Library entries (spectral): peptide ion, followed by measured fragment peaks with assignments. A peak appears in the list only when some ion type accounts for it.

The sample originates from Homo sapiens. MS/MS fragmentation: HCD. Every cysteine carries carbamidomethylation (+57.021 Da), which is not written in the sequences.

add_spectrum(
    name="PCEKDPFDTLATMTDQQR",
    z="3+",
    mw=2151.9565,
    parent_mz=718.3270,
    peak_list=[(101.072, 13, "imm Q"), (102.055, 8, "imm E"), (104.053, 8, "imm M"), (120.081, 53, "imm F"), (175.119, 44, "y1"), (230.095, 12, "a2"), (258.091, 23, "b2"), (360.155, 21, "internal DPF"), (387.132, 12, "b3"), (431.239, 37, "y3"), (437.693, 9, "b7++"), (495.202, 16, "b8++"), (529.235, 8, "y4-NH3"), (536.724, 26, "b9-H2O++"), (545.728, 23, "b9++"), (546.259, 24, "y4"), (593.264, 11, "b10-H2O++"), (602.270, 12, "b10++"), (612.244, 12, "b5-H2O"), (630.256, 28, "b5"), (647.311, 71, "y5"), (778.351, 57, "y6"), (874.383, 8, "b7"), (879.399, 100, "y7"), (932.421, 20, "y8-H2O"), (950.437, 98, "y8"), (989.407, 8, "b8"), (1063.518, 17, "y9"), (1072.448, 8, "b9-H2O"), (1090.440, 13, "b9"), (1164.583, 9, "y10")]
)
Certainty: 0.99

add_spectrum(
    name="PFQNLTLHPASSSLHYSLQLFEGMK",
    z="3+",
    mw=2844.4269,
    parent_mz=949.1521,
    peak_list=[(110.072, 86, "imm H"), (120.082, 57, "imm F"), (129.103, 17, "y1-H2O"), (130.087, 14, "y1-NH3"), (147.113, 22, "y1"), (217.134, 100, "a2"), (243.110, 18, "internal QN"), (245.129, 66, "b2"), (335.177, 27, "y3"), (352.199, 13, "internal TLH"), (373.188, 91, "b3"), (390.178, 20, "internal FQN"), (459.237, 16, "a4"), (464.218, 23, "y4"), (487.232, 47, "b4"), (600.317, 19, "b5"), (611.293, 62, "y5"), (676.836, 58, "y11++"), (681.848, 15, "b13-H2O++"), (815.923, 57, "b15++"), (916.797, 19, "y24+++"), (917.138, 60, "y24+++ 13C"), (943.482, 24, "precursor-NH3+++"), (951.508, 52, "b8"), (1007.501, 21, "y18-H2O++"), (1008.004, 58, "y18-NH3++"), (1016.505, 53, "y18++"), (1016.999, 85, "y18++ 13C"), (1052.552, 69, "y9"), (1073.040, 22, "y19++"), (1115.059, 22, "y20-NH3++"), (1123.566, 80, "y20++"), (1215.612, 82, "y10"), (1237.142, 60, "y22++"), (1292.646, 18, "y23-NH3++"), (1352.671, 22, "y11")]
)
Certainty: 0.99